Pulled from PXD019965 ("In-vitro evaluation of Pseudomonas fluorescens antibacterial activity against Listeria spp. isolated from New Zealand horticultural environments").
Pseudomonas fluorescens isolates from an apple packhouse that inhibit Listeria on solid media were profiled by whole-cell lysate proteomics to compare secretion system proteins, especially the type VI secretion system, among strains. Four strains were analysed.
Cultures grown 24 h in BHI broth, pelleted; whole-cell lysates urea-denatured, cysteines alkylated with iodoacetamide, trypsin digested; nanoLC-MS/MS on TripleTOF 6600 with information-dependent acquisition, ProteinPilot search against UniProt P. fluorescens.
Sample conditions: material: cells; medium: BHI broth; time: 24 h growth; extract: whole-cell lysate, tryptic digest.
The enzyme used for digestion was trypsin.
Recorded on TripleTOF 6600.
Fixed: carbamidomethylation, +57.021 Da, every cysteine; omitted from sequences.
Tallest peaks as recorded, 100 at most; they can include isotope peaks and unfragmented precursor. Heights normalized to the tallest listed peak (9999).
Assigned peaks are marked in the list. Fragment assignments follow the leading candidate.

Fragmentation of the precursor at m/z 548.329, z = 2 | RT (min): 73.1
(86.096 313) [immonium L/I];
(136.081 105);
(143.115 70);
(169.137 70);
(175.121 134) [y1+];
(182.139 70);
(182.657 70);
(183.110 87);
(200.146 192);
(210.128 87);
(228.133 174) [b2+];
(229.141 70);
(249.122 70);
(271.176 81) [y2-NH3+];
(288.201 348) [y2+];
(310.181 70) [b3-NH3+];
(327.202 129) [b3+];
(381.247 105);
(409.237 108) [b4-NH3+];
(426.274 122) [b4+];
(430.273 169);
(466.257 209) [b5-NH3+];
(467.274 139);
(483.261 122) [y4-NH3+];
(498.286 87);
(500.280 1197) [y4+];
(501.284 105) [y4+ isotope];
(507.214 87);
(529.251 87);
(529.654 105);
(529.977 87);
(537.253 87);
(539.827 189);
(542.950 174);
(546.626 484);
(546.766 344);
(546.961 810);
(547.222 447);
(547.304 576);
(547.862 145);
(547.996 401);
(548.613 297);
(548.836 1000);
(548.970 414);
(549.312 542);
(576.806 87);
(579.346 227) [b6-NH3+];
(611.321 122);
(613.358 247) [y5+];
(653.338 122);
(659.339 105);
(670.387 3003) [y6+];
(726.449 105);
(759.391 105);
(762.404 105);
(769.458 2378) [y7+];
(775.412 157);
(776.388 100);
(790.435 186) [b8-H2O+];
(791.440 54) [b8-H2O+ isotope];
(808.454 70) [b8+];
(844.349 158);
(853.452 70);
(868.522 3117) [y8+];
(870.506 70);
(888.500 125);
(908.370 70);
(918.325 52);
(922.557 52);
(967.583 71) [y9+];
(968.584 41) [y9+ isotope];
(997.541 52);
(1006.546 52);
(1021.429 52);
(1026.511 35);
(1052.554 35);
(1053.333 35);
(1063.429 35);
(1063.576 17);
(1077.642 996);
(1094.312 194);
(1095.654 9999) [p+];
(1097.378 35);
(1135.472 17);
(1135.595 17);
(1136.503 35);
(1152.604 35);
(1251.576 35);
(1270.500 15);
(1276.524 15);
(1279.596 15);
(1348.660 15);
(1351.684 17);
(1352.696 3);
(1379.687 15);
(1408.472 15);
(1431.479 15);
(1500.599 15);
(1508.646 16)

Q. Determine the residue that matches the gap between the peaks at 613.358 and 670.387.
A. Delta = 57.029; match: glycine (G) (residue mass 57.021).

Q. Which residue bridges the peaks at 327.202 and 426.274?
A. Between the peaks lies a gap of 99.072, matching valine (V), for which the residue mass is 99.068.

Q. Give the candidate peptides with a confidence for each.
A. QVVVGLPDIR
Estimated probability: 99%